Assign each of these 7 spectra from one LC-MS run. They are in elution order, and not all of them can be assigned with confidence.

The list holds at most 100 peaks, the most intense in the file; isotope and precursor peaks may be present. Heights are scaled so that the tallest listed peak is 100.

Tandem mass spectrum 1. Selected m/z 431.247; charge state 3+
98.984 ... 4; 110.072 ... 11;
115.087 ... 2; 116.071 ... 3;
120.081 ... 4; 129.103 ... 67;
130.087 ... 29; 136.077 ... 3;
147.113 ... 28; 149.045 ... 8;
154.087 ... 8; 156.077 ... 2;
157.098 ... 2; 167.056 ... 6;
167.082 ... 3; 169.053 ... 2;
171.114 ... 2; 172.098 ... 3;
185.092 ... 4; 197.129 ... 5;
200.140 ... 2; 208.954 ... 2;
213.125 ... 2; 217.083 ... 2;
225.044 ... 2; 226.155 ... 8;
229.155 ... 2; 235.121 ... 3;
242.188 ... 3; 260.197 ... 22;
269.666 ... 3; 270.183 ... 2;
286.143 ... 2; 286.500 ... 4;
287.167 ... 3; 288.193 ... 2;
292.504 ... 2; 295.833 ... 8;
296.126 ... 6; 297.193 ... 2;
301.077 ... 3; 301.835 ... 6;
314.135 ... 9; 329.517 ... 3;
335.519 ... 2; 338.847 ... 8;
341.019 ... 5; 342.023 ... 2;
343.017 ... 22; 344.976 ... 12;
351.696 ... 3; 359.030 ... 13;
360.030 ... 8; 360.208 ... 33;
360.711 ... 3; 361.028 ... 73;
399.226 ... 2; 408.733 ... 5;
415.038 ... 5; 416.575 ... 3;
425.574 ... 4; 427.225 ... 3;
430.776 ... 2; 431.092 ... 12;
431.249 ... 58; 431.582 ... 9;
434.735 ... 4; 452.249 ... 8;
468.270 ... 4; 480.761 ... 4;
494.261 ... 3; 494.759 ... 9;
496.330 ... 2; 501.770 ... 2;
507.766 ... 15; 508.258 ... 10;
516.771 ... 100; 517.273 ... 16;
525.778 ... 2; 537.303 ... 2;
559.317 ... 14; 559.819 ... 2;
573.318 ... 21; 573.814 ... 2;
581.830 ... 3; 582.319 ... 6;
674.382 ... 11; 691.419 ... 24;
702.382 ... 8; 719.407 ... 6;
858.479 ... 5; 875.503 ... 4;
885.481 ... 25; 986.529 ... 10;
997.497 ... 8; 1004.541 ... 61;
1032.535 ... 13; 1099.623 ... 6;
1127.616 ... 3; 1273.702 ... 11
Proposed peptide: RRATPHPSELK (high, 95%)
Formula: C55H94N20O16
Source protein: Protein scribble homolog (SCRIB, Q14160)
Protein's organism: Homo sapiens
Annotated peaks:
516.771 → b9++
129.103 → y1-H2O
1004.541 → a9
431.249 → precursor+++
360.208 → b6++
130.087 → y1-NH3
147.113 → y1
885.481 → b8-H2O
260.197 → y2
517.273 → b9++ iso1
507.766 → b9-H2O++
1032.535 → b9
110.072 → immonium H
508.258 → b9-NH3++
314.135 → internal-PSE
431.582 → precursor+++ iso1
452.249 → b8++
702.382 → b6-NH3
719.407 → b6
296.126 → internal-PSE-H2O
408.733 → b7++
185.092 → internal-PS
468.270 → b4-NH3
425.574 → precursor-NH3+++
351.696 → b6-NH3++
167.082 → internal-PS-H2O
360.711 → b6++ iso1
235.121 → internal-PH
287.167 → y5++
1127.616 → b10-H2O
242.188 → y2-H2O
217.083 → internal-SE
157.098 → internal-PS-CO

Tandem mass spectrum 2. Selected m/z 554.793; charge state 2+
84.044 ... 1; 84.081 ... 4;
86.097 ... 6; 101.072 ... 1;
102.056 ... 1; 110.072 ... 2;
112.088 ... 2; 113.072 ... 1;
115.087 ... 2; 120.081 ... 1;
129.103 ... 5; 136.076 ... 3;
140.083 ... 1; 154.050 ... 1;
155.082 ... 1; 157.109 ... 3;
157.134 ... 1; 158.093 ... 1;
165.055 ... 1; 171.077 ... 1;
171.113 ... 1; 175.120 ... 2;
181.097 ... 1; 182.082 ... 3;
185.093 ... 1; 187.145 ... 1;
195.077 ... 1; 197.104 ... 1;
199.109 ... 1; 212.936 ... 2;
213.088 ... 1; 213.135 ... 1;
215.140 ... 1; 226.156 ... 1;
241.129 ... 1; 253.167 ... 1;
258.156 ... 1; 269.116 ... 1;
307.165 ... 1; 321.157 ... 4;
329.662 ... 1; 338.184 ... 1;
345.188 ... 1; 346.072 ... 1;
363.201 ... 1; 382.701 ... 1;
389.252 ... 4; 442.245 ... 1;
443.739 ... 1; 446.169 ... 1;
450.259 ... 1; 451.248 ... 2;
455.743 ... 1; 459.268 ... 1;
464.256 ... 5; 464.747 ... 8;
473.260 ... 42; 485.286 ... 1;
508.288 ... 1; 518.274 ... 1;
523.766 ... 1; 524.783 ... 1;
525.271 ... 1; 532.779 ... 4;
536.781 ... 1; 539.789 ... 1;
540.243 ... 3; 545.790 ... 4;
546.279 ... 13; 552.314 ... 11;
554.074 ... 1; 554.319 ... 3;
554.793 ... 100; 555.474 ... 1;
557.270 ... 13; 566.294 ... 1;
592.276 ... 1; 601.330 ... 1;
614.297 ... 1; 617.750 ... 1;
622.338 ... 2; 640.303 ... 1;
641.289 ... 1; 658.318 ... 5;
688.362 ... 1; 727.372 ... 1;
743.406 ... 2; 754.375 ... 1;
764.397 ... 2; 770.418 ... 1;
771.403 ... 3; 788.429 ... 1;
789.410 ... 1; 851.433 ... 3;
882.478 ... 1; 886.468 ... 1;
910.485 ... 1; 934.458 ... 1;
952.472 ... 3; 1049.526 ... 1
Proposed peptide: unknown

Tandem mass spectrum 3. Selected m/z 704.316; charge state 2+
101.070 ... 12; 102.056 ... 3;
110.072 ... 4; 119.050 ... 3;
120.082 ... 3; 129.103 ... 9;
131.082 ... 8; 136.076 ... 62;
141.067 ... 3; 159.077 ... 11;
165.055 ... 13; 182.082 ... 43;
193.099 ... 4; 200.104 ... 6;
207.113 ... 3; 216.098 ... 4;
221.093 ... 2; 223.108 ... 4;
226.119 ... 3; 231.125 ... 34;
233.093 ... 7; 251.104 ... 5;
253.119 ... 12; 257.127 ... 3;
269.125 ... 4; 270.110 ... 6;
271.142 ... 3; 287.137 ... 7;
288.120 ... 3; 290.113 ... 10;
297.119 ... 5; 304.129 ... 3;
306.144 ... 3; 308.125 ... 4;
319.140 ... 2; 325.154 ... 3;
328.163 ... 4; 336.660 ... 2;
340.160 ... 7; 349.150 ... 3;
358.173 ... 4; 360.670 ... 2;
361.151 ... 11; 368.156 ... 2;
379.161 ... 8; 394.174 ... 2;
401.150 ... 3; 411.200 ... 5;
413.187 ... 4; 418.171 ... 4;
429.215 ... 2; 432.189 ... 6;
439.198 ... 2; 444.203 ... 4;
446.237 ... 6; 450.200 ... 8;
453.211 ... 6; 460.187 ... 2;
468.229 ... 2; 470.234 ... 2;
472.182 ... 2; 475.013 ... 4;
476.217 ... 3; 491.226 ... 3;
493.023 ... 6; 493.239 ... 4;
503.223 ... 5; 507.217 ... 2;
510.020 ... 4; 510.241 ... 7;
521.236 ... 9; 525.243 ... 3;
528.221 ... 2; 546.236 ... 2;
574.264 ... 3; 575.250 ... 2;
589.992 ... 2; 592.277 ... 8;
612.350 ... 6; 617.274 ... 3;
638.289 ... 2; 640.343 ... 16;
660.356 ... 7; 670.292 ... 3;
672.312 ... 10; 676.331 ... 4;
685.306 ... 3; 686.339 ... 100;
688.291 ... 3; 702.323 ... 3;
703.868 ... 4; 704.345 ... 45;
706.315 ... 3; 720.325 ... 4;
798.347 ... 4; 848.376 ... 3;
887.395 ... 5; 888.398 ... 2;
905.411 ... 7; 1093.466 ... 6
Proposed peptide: YSQAAAQQGYSAY (very high, 99%)
Formula: C62H86N16O22
Source protein: RNA-binding protein EWS (EWSR1, Q01844)
Protein's organism: Homo sapiens
Annotated peaks:
136.076 → immonium Y
182.082 → y1
253.119 → y2
101.070 → immonium Q
361.151 → b3-H2O
290.113 → internal-GYS-H2O
521.236 → b5
379.161 → b3
592.277 → b6
450.200 → b4
905.411 → b9
287.137 → internal-SQA
233.093 → b2-H2O
432.189 → b4-H2O
251.104 → b2
503.223 → y4
887.395 → y8
720.325 → b7
308.125 → internal-GYS
358.173 → internal-SQAA
328.163 → internal-AQQ
223.108 → a2
269.125 → internal-SQA-H2O
798.347 → y7-H2O
493.239 → a5
574.264 → b6-H2O
271.142 → internal-QAA
670.292 → y6-H2O
688.291 → y6
349.150 → internal-QGY
848.376 → b8
702.323 → b7-H2O
575.250 → b6-NH3
888.398 → y8 iso1

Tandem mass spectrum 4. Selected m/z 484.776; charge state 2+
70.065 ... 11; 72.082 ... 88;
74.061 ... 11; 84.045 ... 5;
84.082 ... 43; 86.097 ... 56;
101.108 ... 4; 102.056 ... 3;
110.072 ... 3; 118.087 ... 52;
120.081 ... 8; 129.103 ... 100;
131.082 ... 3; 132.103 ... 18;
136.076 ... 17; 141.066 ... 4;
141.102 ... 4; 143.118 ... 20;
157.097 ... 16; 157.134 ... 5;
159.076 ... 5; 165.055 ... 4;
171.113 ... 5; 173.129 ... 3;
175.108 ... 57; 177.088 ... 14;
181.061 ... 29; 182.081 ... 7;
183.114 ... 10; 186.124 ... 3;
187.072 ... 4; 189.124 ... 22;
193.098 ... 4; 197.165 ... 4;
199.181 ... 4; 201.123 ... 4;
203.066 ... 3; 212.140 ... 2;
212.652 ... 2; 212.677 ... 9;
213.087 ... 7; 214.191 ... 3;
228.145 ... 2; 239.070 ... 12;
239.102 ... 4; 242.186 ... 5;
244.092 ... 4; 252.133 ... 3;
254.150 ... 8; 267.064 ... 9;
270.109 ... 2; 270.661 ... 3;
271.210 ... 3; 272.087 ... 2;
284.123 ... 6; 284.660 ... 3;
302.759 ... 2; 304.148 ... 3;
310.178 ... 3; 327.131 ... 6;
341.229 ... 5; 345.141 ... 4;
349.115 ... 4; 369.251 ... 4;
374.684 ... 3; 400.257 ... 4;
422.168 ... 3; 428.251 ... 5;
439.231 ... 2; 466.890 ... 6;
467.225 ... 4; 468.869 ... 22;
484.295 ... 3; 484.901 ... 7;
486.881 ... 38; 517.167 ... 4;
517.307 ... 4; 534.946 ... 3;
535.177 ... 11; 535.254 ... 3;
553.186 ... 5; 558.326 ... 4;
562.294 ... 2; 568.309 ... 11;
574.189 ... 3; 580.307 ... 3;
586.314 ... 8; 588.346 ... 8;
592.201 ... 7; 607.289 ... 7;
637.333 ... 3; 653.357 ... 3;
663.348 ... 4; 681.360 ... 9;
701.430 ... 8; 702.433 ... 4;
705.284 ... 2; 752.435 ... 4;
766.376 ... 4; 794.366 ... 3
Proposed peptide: not identified

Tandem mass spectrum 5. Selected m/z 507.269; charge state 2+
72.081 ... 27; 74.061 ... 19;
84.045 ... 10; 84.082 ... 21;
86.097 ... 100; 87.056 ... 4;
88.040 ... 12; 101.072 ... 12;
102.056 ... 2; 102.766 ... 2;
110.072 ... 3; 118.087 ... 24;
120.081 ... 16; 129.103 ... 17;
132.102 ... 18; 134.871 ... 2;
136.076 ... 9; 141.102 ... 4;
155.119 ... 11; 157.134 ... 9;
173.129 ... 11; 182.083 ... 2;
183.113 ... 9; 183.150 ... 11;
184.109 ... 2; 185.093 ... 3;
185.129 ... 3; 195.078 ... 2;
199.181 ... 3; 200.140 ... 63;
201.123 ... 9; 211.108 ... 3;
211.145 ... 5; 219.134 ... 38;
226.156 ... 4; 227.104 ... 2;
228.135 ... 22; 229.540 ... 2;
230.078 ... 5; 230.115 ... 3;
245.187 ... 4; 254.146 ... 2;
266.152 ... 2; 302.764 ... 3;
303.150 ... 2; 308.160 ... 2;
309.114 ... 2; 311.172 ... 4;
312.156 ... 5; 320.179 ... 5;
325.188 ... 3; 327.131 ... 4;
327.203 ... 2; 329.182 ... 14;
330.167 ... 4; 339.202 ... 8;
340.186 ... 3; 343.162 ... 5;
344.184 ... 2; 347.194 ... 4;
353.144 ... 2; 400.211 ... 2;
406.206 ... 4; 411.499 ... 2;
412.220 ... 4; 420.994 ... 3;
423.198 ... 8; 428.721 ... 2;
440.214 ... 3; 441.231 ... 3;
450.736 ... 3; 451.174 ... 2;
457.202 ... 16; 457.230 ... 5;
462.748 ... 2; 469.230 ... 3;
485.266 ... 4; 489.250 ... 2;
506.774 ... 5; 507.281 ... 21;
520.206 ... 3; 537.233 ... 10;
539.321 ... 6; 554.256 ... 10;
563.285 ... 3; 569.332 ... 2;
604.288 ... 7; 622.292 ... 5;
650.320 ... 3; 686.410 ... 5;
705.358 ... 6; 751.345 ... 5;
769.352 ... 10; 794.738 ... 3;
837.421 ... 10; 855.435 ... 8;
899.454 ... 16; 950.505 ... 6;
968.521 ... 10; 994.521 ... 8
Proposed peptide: NLDNPIQTV (very high, 98%)
Formula: C43H72N12O16
Annotated peaks:
86.097 → immonium L/I
200.140 → a2
219.134 → y2
72.081 → immonium V
118.087 → y1
228.135 → b2
74.061 → immonium T
457.202 → b4
329.182 → y3-H2O
88.040 → immonium D
101.072 → immonium Q
183.150 → internal-PI-CO
554.256 → b5
84.045 → immonium Q-NH3
537.233 → b5-NH3
201.123 → y2-H2O
339.202 → internal-PIQ
539.321 → y5-H2O
343.162 → b3
230.078 → internal-DN
211.145 → internal-PI
327.131 → internal-DNP
347.194 → y3
87.056 → a1
330.167 → y3-NH3
230.115 → internal-QT
325.188 → internal-NPI
440.214 → internal-LDNP
211.108 → b2-NH3
650.320 → b6-NH3

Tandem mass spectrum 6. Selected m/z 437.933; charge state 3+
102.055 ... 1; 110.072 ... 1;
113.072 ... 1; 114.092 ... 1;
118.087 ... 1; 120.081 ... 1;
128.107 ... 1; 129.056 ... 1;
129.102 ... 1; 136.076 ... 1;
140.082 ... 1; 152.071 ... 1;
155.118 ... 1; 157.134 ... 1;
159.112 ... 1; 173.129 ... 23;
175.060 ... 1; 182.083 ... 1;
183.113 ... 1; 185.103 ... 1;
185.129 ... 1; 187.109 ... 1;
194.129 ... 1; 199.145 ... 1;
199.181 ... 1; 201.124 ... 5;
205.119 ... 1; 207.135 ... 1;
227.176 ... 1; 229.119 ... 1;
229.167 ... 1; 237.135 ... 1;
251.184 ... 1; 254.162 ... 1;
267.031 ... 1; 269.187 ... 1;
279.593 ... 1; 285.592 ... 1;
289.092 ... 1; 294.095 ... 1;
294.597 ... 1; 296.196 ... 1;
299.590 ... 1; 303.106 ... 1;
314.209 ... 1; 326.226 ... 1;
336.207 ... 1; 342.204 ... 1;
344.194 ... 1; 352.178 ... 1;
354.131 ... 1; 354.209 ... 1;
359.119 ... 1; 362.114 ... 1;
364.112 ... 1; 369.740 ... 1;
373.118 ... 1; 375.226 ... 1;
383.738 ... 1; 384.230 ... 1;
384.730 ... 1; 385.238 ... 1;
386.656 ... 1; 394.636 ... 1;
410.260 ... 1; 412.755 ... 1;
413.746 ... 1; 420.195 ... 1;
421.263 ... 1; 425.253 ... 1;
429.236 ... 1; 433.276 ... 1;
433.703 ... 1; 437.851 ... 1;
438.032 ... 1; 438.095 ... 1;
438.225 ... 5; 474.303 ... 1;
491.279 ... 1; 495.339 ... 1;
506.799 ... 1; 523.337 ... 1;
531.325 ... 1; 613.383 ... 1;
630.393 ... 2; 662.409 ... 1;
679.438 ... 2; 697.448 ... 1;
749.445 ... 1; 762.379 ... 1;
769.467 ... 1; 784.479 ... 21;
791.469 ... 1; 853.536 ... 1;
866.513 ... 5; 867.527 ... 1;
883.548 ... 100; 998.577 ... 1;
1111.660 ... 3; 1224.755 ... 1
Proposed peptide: SLLDPRVGIRSV (high, 90%)
Formula: C57H102N18O17
Source protein: Mitogen-activated protein kinase-binding protein 1 (MAPKBP1, O60336)
Protein's organism: Homo sapiens
Annotated peaks:
883.548 → y8
173.129 → a2
866.513 → y8-NH3
201.124 → b2
1111.660 → y10
679.438 → internal-PRVGIR
630.393 → y6
531.325 → y5
254.162 → internal-PR
433.276 → y8-H2O++
205.119 → y2
769.467 → y7-NH3
523.337 → internal-PRVGI
199.181 → internal-LL-CO
1224.755 → y11
998.577 → y9
385.238 → y7-NH3++
229.119 → internal-LD
344.194 → y3-NH3
118.087 → y1
183.113 → b2-H2O
342.204 → internal-LLD
314.209 → b3
227.176 → internal-LL
296.196 → b3-H2O
187.109 → y2-H2O
491.279 → y9-NH3++
429.236 → b4
474.303 → y4

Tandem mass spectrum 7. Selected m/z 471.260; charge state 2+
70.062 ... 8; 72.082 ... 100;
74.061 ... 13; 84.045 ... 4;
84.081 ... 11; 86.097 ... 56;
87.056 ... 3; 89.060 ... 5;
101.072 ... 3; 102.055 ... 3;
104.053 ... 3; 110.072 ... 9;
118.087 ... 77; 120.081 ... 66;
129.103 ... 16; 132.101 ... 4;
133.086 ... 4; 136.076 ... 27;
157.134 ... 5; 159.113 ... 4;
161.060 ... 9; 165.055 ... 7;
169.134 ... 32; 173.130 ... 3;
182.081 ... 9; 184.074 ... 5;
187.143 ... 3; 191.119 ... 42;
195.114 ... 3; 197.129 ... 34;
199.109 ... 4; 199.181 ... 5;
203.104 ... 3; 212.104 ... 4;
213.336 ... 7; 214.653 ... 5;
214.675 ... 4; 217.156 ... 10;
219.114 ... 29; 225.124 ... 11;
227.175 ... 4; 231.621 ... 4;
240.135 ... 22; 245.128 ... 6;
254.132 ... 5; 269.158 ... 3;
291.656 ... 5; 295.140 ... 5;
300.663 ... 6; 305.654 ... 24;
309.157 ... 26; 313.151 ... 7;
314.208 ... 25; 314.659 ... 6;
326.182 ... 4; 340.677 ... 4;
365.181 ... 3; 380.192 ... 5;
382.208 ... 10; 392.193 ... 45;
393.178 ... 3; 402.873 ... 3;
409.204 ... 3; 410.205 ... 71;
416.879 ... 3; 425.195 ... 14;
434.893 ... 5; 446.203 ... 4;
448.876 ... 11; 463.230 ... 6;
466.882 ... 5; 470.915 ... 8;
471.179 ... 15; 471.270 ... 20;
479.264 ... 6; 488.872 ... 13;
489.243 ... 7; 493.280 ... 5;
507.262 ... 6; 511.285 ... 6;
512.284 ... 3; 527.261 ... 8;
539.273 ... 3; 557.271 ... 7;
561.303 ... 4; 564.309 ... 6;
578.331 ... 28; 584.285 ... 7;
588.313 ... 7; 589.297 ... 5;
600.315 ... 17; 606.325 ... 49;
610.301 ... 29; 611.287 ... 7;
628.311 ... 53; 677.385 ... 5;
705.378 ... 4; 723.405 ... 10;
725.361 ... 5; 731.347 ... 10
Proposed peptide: FAPPNTPVV (high, 85%)
Formula: C45H68N10O12
Source protein: Protocadherin Fat 1 (FAT1, Q14517)
Protein's organism: Homo sapiens
Annotated peaks:
72.082 → immonium V
118.087 → y1
410.205 → internal-PPNT
120.081 → immonium F
628.311 → b6
606.325 → internal-PPNTPV
191.119 → a2
610.301 → b6-H2O
219.114 → b2
309.157 → internal-PPN
314.208 → y3
600.315 → a6
74.061 → immonium T
217.156 → y2
723.405 → y7
527.261 → b5
611.287 → b6-NH3
313.151 → internal-PNT
511.285 → y5-H2O
380.192 → internal-APPN
295.140 → internal-PNT-H2O
725.361 → b7
87.056 → immonium N

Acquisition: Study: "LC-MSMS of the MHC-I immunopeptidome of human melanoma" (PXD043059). Sample source (organism): Homo sapiens. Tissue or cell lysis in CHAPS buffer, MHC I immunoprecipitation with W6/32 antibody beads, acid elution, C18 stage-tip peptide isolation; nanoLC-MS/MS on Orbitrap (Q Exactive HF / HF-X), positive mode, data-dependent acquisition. Conditions of this sample: extract: MHC class I immunoprecipitated peptides. Digestion protocol: none (no protease).